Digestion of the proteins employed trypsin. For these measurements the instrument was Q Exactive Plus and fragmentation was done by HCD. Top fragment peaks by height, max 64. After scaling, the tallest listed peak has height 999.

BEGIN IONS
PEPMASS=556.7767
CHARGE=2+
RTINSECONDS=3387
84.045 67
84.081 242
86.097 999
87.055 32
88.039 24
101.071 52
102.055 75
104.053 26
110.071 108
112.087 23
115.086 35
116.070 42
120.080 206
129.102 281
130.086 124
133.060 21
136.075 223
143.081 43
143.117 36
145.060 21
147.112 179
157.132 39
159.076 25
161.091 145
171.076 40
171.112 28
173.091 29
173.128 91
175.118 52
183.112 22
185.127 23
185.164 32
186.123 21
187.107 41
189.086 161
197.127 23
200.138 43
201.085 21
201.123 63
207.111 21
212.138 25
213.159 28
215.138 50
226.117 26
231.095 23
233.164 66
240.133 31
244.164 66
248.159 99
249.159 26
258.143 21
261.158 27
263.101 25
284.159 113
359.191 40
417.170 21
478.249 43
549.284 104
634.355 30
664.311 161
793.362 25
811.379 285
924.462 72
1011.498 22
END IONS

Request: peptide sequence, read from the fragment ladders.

Neutral precursor mass: 1111.539 Da, from m/z 556.7767 at charge 2+.

y series, read from the C-terminus, starting from water plus a proton (19.018):
y1 147.112: +128.094 = K
y2 248.159: +101.047 = T
y4 478.249: +230.090 = tentatively E + T, or M + V, order unknown
y5 549.284: +71.035 = A
y6 664.311: +115.027 = D
y7 811.379: +147.068 = F
y8 924.462: +113.083 = L/I
y9 1011.498: +87.036 = S
Last y -> MH+ (whole peptide): 101.05 = T

From these steps alone: TSLFDA[230.090 Da]TK. Read L as L or I.

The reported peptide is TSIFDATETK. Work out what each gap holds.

Gap 230.090 -> TE (230.090)
Its calculated mass is 1111.540 Da, and the precursor gives 1111.539.

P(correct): 99%
Peak identities:
* 86.10 = Imm-L/I
* 811.38 = y(7)
* 129.10 = y(1)-H2O
* 84.08 = Imm-K-NH3
* 120.08 = Imm-F
* 147.11 = y(1)
* 664.31 = y(6)
* 189.09 = b(2)
* 161.09 = a(2)
* 130.09 = y(1)-NH3
* 284.16 = b(3)-H2O
* 549.28 = y(5)
* 248.16 = y(2)
* 173.13 = int SI-CO
* 102.06 = Imm-E
* 924.46 = y(8)
* 84.05 = Imm-E-H2O
* 233.16 = int IF-CO
* 201.12 = int SI
* 478.25 = y(4)
* 171.08 = b(2)-H2O
* 359.19 = y(3)-H2O
* 173.09 = int AT
* 261.16 = int IF
* 263.10 = int FD
* 793.36 = y(7)-H2O
* 88.04 = Imm-D
* 231.10 = int TE
* 183.11 = int SI-H2O
* 1011.50 = y(9)